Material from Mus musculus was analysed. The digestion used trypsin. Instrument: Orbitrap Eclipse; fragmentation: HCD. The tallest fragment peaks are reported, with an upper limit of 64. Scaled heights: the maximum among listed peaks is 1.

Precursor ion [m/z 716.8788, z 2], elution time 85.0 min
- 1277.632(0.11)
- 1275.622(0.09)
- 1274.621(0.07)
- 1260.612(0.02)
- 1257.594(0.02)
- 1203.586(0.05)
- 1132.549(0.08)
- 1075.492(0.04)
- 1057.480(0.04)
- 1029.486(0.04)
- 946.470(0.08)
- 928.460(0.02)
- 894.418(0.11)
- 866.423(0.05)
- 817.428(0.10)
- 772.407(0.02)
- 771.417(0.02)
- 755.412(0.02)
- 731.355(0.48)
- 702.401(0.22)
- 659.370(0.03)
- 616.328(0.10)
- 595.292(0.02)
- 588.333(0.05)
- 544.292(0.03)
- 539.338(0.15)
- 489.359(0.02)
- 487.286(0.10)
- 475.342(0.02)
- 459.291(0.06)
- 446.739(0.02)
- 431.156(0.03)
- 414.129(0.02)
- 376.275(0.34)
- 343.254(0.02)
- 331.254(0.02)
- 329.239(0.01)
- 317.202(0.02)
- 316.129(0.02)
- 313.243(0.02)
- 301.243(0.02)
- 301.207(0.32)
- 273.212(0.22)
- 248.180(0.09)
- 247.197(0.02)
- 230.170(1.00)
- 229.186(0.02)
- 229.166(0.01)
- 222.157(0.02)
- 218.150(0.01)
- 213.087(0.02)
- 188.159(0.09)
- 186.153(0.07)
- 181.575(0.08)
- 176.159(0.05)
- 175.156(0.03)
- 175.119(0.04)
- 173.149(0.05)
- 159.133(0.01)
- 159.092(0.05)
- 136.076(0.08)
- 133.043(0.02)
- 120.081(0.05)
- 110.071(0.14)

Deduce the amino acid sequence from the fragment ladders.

Charge 2+ and m/z 716.8788 put the neutral mass of the precursor at 1431.743 Da.

Series: y; read from: C-terminus; start: water plus a proton (19.018):
y1 376.275: +357.257 = K(+229.16)
y2 539.338: +163.063 = Y
y3 702.401: +163.063 = Y
y4 817.428: +115.027 = D
y5 946.470: +129.042 = E
y6 1132.549: +186.079 = W
Taking the last y ion from MH+ leaves 300.20 = A with the terminal +229.16

From a start of one proton (1.007), the b ions read from the N-terminal end:
b1 301.207: +300.200 = A with the terminal +229.16
b2 487.286: +186.079 = W
b3 616.328: +129.042 = E
b4 731.355: +115.027 = D
b5 894.418: +163.063 = Y
b6 1057.480: +163.062 = Y
The whole peptide (MH+ - H2O) lies 357.26 above the last b ion, matching K(+229.16)

This spectrum was matched to [+229.1629]-AWEDYYK[+229.1629], which has a computed mass of 1431.744 Da.

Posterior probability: 0.99
Annotation: {"376.275": "y1+", "539.338": "y2+", "702.401": "y3+", "817.428": "y4+", "946.470": "y5+", "1132.549": "y6+", "301.207": "b1+", "487.286": "b2+", "616.328": "b3+", "731.355": "b4+", "894.418": "b5+", "1057.480": "b6+", "928.460": "y5-H2O+", "273.212": "a1+", "459.291": "a2+", "588.333": "a3+", "866.423": "a5+", "1029.486": "a6+", "316.129": "int. WE", "431.156": "int. WED", "136.076": "Imm-Y", "159.092": "Imm-W", "230.170": "tag ion"}